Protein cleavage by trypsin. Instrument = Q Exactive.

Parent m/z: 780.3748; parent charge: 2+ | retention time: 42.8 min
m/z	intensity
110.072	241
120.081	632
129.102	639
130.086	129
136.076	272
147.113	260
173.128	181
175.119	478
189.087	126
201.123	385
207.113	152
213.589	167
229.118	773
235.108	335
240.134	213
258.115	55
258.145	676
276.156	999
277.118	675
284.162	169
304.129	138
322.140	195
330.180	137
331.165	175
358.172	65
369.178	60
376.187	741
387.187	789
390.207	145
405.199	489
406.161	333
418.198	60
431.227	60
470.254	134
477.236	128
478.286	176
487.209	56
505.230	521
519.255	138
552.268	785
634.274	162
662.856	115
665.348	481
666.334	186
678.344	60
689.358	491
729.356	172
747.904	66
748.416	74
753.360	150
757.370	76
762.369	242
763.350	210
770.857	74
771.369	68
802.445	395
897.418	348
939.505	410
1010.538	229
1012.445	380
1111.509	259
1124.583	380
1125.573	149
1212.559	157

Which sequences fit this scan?
FSLTVDGSSPEQHR (prob. 0.99)

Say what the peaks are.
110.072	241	immonium H
120.081	632	immonium F
129.102	639	unassigned
130.086	129	unassigned
136.076	272	unassigned
147.113	260	unassigned
173.128	181	unassigned
175.119	478	y1
189.087	126	unassigned
201.123	385	unassigned
207.113	152	a2
213.589	167	unassigned
229.118	773	unassigned
235.108	335	b2
240.134	213	unassigned
258.115	55	unassigned
258.145	676	unassigned
276.156	999	unassigned
277.118	675	unassigned
284.162	169	unassigned
304.129	138	unassigned
322.140	195	unassigned
330.180	137	b3-H2O
331.165	175	unassigned
358.172	65	unassigned
369.178	60	unassigned
376.187	741	unassigned
387.187	789	unassigned
390.207	145	unassigned
405.199	489	unassigned
406.161	333	unassigned
418.198	60	unassigned
431.227	60	b4-H2O
470.254	134	unassigned
477.236	128	unassigned
478.286	176	unassigned
487.209	56	unassigned
505.230	521	unassigned
519.255	138	unassigned
552.268	785	unassigned
634.274	162	unassigned
662.856	115	unassigned
665.348	481	unassigned
666.334	186	y5
678.344	60	unassigned
689.358	491	unassigned
729.356	172	unassigned
747.904	66	unassigned
748.416	74	unassigned
753.360	150	y6
757.370	76	unassigned
762.369	242	unassigned
763.350	210	unassigned
770.857	74	unassigned
771.369	68	precursor-H2O^2
802.445	395	unassigned
897.418	348	y8
939.505	410	unassigned
1010.538	229	unassigned
1012.445	380	y9
1111.509	259	y10
1124.583	380	unassigned
1125.573	149	unassigned
1212.559	157	y11

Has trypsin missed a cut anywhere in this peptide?
No, none.

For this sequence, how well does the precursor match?
m/z calculated: 780.3761. Resulting error: -1.6 ppm.

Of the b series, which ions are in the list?
b2.